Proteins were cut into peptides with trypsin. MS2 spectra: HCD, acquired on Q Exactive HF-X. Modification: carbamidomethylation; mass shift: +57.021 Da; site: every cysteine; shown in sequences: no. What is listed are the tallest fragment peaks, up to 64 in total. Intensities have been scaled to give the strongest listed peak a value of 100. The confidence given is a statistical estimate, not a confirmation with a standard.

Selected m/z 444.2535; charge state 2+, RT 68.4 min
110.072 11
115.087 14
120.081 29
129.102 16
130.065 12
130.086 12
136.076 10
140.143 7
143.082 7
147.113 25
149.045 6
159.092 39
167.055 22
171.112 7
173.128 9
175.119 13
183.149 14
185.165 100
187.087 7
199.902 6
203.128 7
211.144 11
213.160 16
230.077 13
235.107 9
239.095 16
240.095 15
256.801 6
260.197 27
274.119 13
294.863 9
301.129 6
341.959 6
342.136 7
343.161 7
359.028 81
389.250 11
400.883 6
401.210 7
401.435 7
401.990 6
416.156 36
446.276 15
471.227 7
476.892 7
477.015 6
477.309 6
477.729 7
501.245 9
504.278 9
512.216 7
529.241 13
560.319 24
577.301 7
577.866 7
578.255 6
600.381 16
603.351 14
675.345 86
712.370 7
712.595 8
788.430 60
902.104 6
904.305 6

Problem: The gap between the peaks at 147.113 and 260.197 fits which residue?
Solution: Between the peaks lies a gap of 113.084, matching leucine or isoleucine (L/I), for which the residue mass is 113.084.

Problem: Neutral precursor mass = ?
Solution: 886.492 Da, from (m/z − 1.00728) × 2.

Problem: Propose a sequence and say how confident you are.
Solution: VLDNWLK (high, 99%)

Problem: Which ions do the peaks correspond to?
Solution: 129.102 is y1-H2O, 130.086 is y1-NH3, 147.113 is y1, 159.092 is immonium W, 185.165 is a2, 213.160 is b2, 260.197 is y2, 343.161 is internal LDN, 416.156 is internal DNW, 446.276 is y3, 529.241 is internal LDNW, 560.319 is y4, 675.345 is y5, 788.430 is y6

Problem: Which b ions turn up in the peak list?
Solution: b2.

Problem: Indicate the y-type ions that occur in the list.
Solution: y1, y2, y3, y4, y5 and y6.